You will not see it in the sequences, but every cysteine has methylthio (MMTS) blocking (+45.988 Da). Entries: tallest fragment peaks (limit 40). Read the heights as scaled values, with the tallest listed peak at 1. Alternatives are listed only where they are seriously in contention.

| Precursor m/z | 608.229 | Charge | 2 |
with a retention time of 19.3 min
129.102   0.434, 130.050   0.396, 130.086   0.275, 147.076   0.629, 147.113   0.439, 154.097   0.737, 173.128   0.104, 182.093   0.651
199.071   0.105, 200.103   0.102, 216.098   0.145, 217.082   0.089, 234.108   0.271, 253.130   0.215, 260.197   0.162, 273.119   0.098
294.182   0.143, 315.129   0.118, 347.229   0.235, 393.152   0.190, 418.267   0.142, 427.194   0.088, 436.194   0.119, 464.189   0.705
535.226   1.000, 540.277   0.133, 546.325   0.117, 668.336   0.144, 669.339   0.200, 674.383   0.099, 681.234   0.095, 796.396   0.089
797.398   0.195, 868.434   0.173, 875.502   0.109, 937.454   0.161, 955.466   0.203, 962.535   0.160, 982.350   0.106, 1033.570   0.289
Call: (-17.03)-QSHGAAPCSGGSQ (almost certain)
Elemental formula: C46H70N16O19S2 | Calculated mass: 1214.4445 Da | Explained intensity: 41% | Backbone bonds with an ion: 6 of 12 | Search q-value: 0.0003 | Measured neutral mass: 1214.443 Da | Order taken from the database: Q1-S2, H3-G4, P7-G11
Explained peaks: 130.050 = y1-NH3, 147.076 = y1, 199.071 = b2, 200.103 = int. GAA, 216.098 = y2-H2O, 217.082 = y2-NH3, 234.108 = y2, 273.119 = y3-H2O, 393.152 = b4, 436.194 = a5, 464.189 = b5, 535.226 = b6, 681.234 = y7, 982.350 = b11

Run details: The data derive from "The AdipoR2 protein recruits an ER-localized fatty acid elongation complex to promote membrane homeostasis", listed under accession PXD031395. Organisms in this study: Caenorhabditis elegans and Homo sapiens. Sample conditions: strain: HEK293; material: cells; genotype: HA::AdipoR2 stable expression; extract: anti-HA immunoprecipitate; method: Q Exactive HF, HCD. Cleavage enzyme: trypsin. Fragmentation = HCD.